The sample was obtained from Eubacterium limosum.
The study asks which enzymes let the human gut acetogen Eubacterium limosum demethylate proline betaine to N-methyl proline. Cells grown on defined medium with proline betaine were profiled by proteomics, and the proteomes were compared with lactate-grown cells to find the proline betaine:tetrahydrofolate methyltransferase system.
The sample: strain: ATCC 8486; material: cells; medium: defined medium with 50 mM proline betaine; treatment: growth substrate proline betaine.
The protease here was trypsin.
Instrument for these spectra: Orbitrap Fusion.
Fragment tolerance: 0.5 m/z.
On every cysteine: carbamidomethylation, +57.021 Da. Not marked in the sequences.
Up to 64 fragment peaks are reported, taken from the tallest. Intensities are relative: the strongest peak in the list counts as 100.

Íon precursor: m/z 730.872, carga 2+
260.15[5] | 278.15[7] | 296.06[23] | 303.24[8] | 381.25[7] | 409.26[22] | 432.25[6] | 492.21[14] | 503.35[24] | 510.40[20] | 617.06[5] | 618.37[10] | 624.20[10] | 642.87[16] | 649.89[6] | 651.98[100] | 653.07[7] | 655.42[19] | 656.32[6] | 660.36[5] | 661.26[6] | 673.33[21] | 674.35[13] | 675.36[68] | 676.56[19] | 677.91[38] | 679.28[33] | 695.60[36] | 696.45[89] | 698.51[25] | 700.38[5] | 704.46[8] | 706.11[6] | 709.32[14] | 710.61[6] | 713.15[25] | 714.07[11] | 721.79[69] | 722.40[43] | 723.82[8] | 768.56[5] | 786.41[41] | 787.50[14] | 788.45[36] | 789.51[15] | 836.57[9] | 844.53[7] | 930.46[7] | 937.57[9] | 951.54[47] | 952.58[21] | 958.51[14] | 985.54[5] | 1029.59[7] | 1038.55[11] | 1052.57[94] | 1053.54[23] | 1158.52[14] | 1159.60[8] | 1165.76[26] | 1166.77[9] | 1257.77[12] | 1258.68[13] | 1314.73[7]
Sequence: ASHLTYIGDAEVGK
ID confidence: almost certain, 99%
PTMs: none; Monoisotopic mass: 1459.7307 Da; Bond coverage: 13 of 13; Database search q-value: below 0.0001; Source protein: Bifunctional protein GlmU (glmU, A0AAC9QTF8); Location: 360-373; Residues the ladder does not order: none
Peak assignments:
260.15[5] unknown | 278.15[7] b3-H2O | 296.06[23] b3 | 303.24[8] y3 | 381.25[7] a4 | 409.26[22] b4 | 432.25[6] y4 | 492.21[14] b5-H2O | 503.35[24] y5 | 510.40[20] b5 | 617.06[5] unknown | 618.37[10] y6 | 624.20[10] unknown | 642.87[16] y12-H2O++ | 649.89[6] unknown | 651.98[100] y12++ | 653.07[7] unknown | 655.42[19] b6-H2O | 656.32[6] unknown | 660.36[5] unknown | 661.26[6] unknown | 673.33[21] b6 | 674.35[13] unknown | 675.36[68] y7 | 676.56[19] y7 isotope | 677.91[38] unknown | 679.28[33] unknown | 695.60[36] y13++ | 696.45[89] unknown | 698.51[25] unknown | 700.38[5] unknown | 704.46[8] unknown | 706.11[6] unknown | 709.32[14] unknown | 710.61[6] unknown | 713.15[25] unknown | 714.07[11] unknown | 721.79[69] precursor-H2O++ | 722.40[43] unknown | 723.82[8] unknown | 768.56[5] b7-H2O | 786.41[41] b7 | 787.50[14] b7 isotope | 788.45[36] y8 | 789.51[15] y8 isotope | 836.57[9] unknown | 844.53[7] unknown | 930.46[7] a9 | 937.57[9] unknown | 951.54[47] y9 | 952.58[21] y9 isotope | 958.51[14] b9 | 985.54[5] unknown | 1029.59[7] b10 | 1038.55[11] unknown | 1052.57[94] y10 | 1053.54[23] y10 isotope | 1158.52[14] b11 | 1159.60[8] b11 isotope | 1165.76[26] y11 | 1166.77[9] y11 isotope | 1257.77[12] b12 | 1258.68[13] unknown | 1314.73[7] b13